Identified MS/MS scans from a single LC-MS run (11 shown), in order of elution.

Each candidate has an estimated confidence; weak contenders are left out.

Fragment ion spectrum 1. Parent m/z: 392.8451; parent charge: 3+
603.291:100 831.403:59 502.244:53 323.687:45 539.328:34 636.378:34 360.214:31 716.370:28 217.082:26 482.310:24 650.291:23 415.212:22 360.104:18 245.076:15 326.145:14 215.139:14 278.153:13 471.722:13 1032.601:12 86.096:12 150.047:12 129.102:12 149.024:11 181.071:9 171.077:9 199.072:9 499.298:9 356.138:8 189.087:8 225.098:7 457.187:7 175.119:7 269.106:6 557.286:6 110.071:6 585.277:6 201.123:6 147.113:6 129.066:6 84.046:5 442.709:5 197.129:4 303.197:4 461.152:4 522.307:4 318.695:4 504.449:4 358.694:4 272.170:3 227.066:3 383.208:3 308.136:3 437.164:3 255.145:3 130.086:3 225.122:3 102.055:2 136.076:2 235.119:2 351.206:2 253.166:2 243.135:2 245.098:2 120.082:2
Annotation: 86.096 is immonium L/I, 102.055 is immonium E, 110.071 is immonium H, 129.102 is y1-H2O, 130.086 is y1-NH3, 147.113 is y1, 189.087 is a2, 197.129 is internal LT-H2O, 199.072 is b2-H2O, 215.139 is internal LT, 217.082 is b2, 225.098 is internal SH, 227.066 is internal DE-H2O, 245.076 is internal DE, 269.106 is internal HM, 278.153 is y2, 308.136 is internal TSH-H2O, 326.145 is internal TSH, 356.138 is internal SHM, 358.694 is y6++, 360.104 is internal DED, 415.212 is y3, 457.187 is internal TSHM, 461.152 is b4, 471.722 is y8-H2O++, 502.244 is y4, 585.277 is y5-H2O, 603.291 is y5, 716.370 is y6, 831.403 is y7
Best candidate: TDEDLTSHMK (high)
Calculated mass: 1175.5129 Da
Share of listed intensity explained: 59%
Specificity: one end was not made by the enzyme
Residues the ladder does not order: T1-D2

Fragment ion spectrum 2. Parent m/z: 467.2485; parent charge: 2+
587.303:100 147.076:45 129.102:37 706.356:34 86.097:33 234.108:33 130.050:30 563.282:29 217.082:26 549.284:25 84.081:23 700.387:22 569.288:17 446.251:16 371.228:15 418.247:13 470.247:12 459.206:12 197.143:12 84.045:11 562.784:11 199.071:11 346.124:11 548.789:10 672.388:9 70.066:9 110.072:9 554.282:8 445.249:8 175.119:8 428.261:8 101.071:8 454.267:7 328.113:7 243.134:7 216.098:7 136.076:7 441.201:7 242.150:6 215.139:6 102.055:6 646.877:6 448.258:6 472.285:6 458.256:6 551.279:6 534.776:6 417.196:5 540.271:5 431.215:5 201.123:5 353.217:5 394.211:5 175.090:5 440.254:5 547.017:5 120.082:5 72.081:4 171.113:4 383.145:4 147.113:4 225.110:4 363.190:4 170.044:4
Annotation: 84.045 is immonium E-H2O, 84.081 is immonium K-NH3, 86.097 is immonium L/I, 101.071 is immonium Q, 102.055 is immonium E, 130.050 is y1-NH3, 147.076 is y1, 201.123 is internal IS, 215.139 is internal LE-CO, 216.098 is y2-H2O, 217.082 is y2-NH3, 234.108 is y2, 243.134 is internal LE, 328.113 is internal ETD-H2O, 346.124 is internal ETD, 353.217 is b3-H2O, 371.228 is b3, 394.211 is b7++, 417.196 is internal TDIS, 454.267 is b4-H2O, 459.206 is internal LETD, 569.288 is b5-H2O, 587.303 is b5, 672.388 is a6, 700.387 is b6
Best candidate: KLETDISQ (high)
Calculated mass: 932.4815 Da
Share of listed intensity explained: 55%
Specificity: one end was not made by the enzyme
Residues the ladder does not order: K1-E3, T4-D5

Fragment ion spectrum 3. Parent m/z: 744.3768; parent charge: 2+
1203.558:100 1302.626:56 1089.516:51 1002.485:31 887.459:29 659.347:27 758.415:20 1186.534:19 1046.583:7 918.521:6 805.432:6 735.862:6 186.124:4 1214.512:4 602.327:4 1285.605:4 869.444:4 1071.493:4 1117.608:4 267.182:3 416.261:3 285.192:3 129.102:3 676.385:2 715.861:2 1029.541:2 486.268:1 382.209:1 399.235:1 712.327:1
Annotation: 186.124 is b2, 267.182 is b3-H2O, 285.192 is b3, 382.209 is b4-NH3, 399.235 is b4, 416.261 is y4, 486.268 is b5, 602.327 is y6, 659.347 is y7, 712.327 is b7-H2O, 715.861 is y14++, 735.862 is precursor-NH3++, 758.415 is y8, 869.444 is y9-H2O, 887.459 is y9, 1002.485 is y10, 1089.516 is y11, 1186.534 is y12-NH3, 1203.558 is y12, 1285.605 is y13-NH3, 1302.626 is y13
Best candidate: GKVNSDEVGGEALGR (high)
Calculated mass: 1486.7376 Da
Share of listed intensity explained: 91%
Specificity: one end was not made by the enzyme
Residues the ladder does not order: G10-E11, A12-R15

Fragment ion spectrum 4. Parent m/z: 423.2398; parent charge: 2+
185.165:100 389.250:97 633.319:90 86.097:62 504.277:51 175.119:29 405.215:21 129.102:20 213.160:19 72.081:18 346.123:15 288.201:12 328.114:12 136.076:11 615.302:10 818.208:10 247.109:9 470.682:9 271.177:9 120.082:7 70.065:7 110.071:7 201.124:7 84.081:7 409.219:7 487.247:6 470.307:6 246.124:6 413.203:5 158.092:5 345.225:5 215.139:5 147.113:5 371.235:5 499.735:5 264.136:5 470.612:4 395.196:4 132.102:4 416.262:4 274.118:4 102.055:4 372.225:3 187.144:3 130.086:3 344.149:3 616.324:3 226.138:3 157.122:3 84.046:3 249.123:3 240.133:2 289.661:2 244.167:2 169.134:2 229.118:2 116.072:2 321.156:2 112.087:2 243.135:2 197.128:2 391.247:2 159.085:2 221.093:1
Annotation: 72.081 is immonium V, 84.046 is immonium E-H2O, 86.097 is immonium L/I, 102.055 is immonium E, 112.087 is immonium R-NH3, 158.092 is y1-NH3, 175.119 is y1, 185.165 is a2, 187.144 is internal TL-CO, 197.128 is internal TL-H2O, 201.124 is internal VE-CO, 213.160 is b2, 215.139 is internal TL, 229.118 is internal VE, 271.177 is y2-NH3, 288.201 is y2, 328.114 is internal EDT-H2O, 346.123 is internal EDT, 372.225 is y3-NH3, 389.250 is y3, 487.247 is y4-NH3, 504.277 is y4, 633.319 is y5
Best candidate: LVEDTLR (high)
Calculated mass: 844.4654 Da
Share of listed intensity explained: 72%
Specificity: one end was not made by the enzyme
Residues the ladder does not order: L1-V2

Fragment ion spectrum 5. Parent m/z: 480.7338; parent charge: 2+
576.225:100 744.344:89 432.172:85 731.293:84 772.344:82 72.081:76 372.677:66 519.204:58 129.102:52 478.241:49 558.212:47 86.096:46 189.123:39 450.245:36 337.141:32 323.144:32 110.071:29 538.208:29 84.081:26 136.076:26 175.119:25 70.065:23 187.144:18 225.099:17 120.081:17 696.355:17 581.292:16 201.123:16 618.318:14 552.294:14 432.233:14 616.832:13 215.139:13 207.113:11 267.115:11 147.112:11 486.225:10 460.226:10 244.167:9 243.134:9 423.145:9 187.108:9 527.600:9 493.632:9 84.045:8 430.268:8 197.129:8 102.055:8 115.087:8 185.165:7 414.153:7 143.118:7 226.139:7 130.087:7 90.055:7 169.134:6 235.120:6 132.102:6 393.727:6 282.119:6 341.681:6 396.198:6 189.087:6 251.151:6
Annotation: 70.065 is immonium P, 72.081 is immonium V, 90.055 is y1, 110.071 is immonium H, 136.076 is immonium Y, 169.134 is internal PV-CO, 189.123 is y2, 197.129 is internal PV, 225.099 is internal HS, 267.115 is a2, 282.119 is internal HSG, 337.141 is b6++, 432.172 is b3, 519.204 is b4, 558.212 is b5-H2O, 576.225 is b5, 772.344 is b7
Best candidate: YMHSGPVVA (high)
Calculated mass: 959.4535 Da
Share of listed intensity explained: 42%
Specificity: one end was not made by the enzyme
Residues the ladder does not order: Y1-H3

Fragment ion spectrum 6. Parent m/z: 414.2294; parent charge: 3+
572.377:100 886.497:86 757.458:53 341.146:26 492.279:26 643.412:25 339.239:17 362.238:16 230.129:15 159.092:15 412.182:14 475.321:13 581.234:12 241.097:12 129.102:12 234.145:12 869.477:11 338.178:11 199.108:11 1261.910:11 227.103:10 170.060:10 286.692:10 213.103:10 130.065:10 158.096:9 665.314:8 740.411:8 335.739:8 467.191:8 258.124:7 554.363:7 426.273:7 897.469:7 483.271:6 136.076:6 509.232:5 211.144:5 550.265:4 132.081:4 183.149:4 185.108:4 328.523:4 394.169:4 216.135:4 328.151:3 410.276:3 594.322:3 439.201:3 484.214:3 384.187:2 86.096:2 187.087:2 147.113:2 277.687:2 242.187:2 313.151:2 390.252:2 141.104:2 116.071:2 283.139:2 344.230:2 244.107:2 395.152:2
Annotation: 86.096 is immonium L/I, 129.102 is y1-H2O, 147.113 is y1, 159.092 is immonium W, 183.149 is internal PL-CO, 199.108 is internal PE-CO, 211.144 is internal PL, 216.135 is y2-H2O, 227.103 is internal PE, 230.129 is a2, 234.145 is y2, 242.187 is internal LK, 258.124 is b2, 277.687 is y5-H2O++, 283.139 is internal NAP, 286.692 is y5++, 328.523 is y9+++, 339.239 is internal PLK, 341.146 is internal PEN, 344.230 is y3-H2O, 362.238 is y3, 410.276 is internal APLK, 412.182 is internal APEN, 426.273 is internal PLKS, 475.321 is y4, 483.271 is y9-H2O++, 484.214 is b4, 492.279 is y9++, 509.232 is internal PENAP, 554.363 is y5-H2O, 572.377 is y5, 581.234 is b5-NH3, 643.412 is y6, 757.458 is y7, 869.477 is y8-NH3, 886.497 is y8
Best candidate: WAPENAPLKSK (high)
Calculated mass: 1239.6612 Da
Share of listed intensity explained: 78%
Specificity: one end was not made by the enzyme
Residues the ladder does not order: W1-A2

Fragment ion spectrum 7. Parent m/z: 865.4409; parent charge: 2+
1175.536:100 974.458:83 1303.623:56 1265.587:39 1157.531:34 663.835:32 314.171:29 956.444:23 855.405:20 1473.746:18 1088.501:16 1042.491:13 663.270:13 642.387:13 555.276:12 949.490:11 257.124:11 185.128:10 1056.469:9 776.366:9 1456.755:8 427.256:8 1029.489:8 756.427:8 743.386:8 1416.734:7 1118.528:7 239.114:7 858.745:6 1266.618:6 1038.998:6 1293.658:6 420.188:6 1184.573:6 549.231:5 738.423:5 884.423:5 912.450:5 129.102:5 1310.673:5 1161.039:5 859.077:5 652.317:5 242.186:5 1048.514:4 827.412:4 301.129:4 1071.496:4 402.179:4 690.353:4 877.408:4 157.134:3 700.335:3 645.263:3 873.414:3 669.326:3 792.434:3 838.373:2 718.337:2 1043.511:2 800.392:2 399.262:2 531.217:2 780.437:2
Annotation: 157.134 is a2, 185.128 is b2, 239.114 is y2-H2O, 242.186 is internal LK, 257.124 is y2, 301.129 is internal YH, 314.171 is b3, 399.262 is a4, 402.179 is y3-H2O, 420.188 is y3, 427.256 is b4, 531.217 is y4-H2O, 549.231 is y4, 555.276 is internal PTLNE, 642.387 is b6, 645.263 is y5-H2O, 652.317 is y11++, 663.270 is y5, 718.337 is internal PTLNEY, 738.423 is b7-H2O, 756.427 is b7, 776.366 is y6, 800.392 is y14-NH3++, 877.408 is y7, 956.444 is y8-H2O, 974.458 is y8, 1088.501 is y9, 1157.531 is y10-H2O, 1175.536 is y10, 1293.658 is b12-NH3, 1303.623 is y11, 1473.746 is b13
Best candidate: LAELKSNPTLNEYHT (high)
Calculated mass: 1728.8683 Da
Share of listed intensity explained: 67%
Specificity: one end was not made by the enzyme
Residues the ladder does not order: L1-A2, H14-T15

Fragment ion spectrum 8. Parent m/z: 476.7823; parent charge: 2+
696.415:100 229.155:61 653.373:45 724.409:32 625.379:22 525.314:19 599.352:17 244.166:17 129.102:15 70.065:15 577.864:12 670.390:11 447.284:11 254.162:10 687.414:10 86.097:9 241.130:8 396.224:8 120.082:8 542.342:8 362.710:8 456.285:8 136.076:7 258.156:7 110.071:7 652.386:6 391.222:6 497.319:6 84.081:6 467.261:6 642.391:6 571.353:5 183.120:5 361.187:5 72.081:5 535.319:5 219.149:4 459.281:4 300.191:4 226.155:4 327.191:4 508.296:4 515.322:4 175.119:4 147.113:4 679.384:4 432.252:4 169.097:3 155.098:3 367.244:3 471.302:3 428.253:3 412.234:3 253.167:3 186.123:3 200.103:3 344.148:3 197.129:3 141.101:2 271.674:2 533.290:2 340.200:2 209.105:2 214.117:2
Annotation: 70.065 is immonium P, 86.097 is immonium L/I, 229.155 is y2, 241.130 is b2-NH3, 258.156 is b2, 300.191 is y3, 327.191 is b6++, 362.710 is b7++, 396.224 is internal PGLQ, 412.234 is b4, 428.253 is y4, 467.261 is internal PGLQA, 497.319 is a5, 525.314 is b5, 625.379 is a6, 653.373 is b6, 696.415 is a7, 724.409 is b7
Best candidate: TRPGLQAPL (high)
Calculated mass: 951.5502 Da
Share of listed intensity explained: 58%
Specificity: one end was not made by the enzyme
Residues the ladder does not order: T1-R2, P3-G4, P8-L9

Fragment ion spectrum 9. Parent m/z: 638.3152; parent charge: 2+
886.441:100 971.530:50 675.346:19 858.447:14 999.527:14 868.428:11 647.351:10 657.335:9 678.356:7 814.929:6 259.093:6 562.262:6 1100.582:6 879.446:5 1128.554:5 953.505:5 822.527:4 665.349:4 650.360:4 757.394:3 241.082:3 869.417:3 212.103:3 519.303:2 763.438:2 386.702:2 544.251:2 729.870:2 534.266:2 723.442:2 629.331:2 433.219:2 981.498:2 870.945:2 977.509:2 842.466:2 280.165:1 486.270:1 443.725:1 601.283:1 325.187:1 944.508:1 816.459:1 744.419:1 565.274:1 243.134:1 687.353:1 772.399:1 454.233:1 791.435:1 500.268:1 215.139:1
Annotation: 212.103 is internal PN, 215.139 is internal EL-CO, 243.134 is internal EL, 259.093 is y2-H2O, 325.187 is internal LPN, 386.702 is b6++, 433.219 is b3, 443.725 is b7++, 454.233 is internal ELPN, 500.268 is b8++, 534.266 is a4, 544.251 is b4-H2O, 562.262 is b4, 601.283 is y5, 647.351 is a5, 657.335 is b5-H2O, 675.346 is b5, 772.399 is b6, 858.447 is a7, 868.428 is b7-H2O, 869.417 is b7-NH3, 886.441 is b7, 971.530 is a8, 999.527 is b8
Best candidate: EFRELPNIEE (fairly high)
Calculated mass: 1274.6143 Da
Share of listed intensity explained: 77%
Specificity: one end was not made by the enzyme
Residues the ladder does not order: E1-R3

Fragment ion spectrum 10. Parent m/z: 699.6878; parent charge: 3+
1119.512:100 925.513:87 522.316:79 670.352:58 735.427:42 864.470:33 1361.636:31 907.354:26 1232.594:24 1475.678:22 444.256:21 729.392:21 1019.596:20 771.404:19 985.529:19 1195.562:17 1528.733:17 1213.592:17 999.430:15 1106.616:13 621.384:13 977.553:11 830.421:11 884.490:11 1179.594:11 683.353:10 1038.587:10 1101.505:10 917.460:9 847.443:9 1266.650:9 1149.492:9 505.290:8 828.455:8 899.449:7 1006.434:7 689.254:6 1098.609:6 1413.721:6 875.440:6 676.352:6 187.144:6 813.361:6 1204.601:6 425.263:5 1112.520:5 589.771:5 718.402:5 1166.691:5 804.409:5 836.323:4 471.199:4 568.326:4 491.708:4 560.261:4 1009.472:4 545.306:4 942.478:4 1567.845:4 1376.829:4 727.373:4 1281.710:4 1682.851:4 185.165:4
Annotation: 444.256 is y4, 491.708 is b8-NH3++, 670.352 is y6, 771.404 is y7, 884.490 is y8, 985.529 is y9, 999.430 is b8, 1098.609 is y10, 1112.520 is b9, 1195.562 is b10-H2O
Best candidate: WGQFLDHDITLTPEPATR (fairly high)
Calculated mass: 2096.0327 Da
Share of listed intensity explained: 18%
Specificity: one end was not made by the enzyme
Residues the ladder does not order: W1-D8, P13-E14, P15-R18

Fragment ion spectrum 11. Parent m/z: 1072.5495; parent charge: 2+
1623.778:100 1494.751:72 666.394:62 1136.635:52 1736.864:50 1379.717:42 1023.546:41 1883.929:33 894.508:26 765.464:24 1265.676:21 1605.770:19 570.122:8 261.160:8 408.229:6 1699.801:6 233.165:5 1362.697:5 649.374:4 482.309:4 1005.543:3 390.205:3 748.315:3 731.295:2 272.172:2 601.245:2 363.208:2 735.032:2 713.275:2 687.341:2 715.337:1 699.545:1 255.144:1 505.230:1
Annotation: 233.165 is a2, 255.144 is y2-NH3, 261.160 is b2, 272.172 is y2, 390.205 is internal FLE, 408.229 is b3, 482.309 is y4, 505.230 is internal FLED, 649.374 is y6-NH3, 666.394 is y6, 765.464 is y7, 894.508 is y8, 1005.543 is y9-H2O, 1023.546 is y9, 1136.635 is y10, 1265.676 is y11, 1362.697 is y12-NH3, 1379.717 is y12, 1494.751 is y13, 1605.770 is y14-H2O, 1623.778 is y14, 1736.864 is y15, 1883.929 is y16
Best candidate: FLFLEDNELEEVPSPLPR (high)
Calculated mass: 2143.0837 Da
Share of listed intensity explained: 95%
Specificity: one end was not made by the enzyme
Residues the ladder does not order: F1-L2, P13-S14, P15-L16, P17-R18

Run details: Species sampled: Mus musculus. Conditions of this sample: strain: CBB6F1; material: mandible (dentary); genotype: wild type; treatment: post-mortem at 21 °C; time: 24 h post-mortem. The proteins underwent trypsin digestion. Which instrument? Q Exactive.